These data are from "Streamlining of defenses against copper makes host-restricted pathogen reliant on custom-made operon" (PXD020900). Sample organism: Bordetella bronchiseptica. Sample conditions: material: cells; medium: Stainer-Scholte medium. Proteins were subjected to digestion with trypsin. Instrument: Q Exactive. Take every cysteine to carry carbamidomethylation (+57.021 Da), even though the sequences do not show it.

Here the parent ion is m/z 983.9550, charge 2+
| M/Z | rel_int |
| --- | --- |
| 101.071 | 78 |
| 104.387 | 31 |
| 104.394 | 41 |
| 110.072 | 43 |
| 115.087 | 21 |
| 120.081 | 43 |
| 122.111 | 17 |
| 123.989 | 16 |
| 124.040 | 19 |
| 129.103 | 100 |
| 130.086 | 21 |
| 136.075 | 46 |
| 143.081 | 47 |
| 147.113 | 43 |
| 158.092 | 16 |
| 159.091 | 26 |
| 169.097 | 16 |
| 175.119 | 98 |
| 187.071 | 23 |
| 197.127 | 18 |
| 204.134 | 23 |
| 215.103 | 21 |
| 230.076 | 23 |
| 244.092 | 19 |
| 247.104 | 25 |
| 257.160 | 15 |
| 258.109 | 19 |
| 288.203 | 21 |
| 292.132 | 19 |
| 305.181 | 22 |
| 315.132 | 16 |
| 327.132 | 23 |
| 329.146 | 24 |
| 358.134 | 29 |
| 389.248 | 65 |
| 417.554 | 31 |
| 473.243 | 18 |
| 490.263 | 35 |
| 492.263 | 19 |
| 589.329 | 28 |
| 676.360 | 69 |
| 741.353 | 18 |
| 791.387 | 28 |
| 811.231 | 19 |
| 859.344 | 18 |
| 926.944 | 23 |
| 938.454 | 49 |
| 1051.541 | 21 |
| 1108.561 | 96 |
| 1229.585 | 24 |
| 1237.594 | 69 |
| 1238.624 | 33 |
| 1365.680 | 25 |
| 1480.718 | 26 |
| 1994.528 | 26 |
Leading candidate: DNQEDKEGLFDTADTLR (99%)
Calculated monoisotopic mass: 1965.8916 Da | Share of listed intensity explained: 43% | Cleavages seen: 13 of 16 | Taxon: Bordetella bronchiseptica | Residues the ladder does not order: D1-N2, T12-D14
Explained peaks: immonium Q (101.071); immonium F (120.081); y(1)-NH3+ (158.092); y(1)+ (175.119); b(2)+ (230.076); y(2)+ (288.203); b(3)+ (358.134); y(3)+ (389.248); y(6)+ (676.360); y(7)+ (791.387); b(7)+ (859.344); y(8)+ (938.454); y(9)+ (1051.541); y(10)+ (1108.561); y(11)+ (1237.594); y(12)+ (1365.680); y(13)+ (1480.718)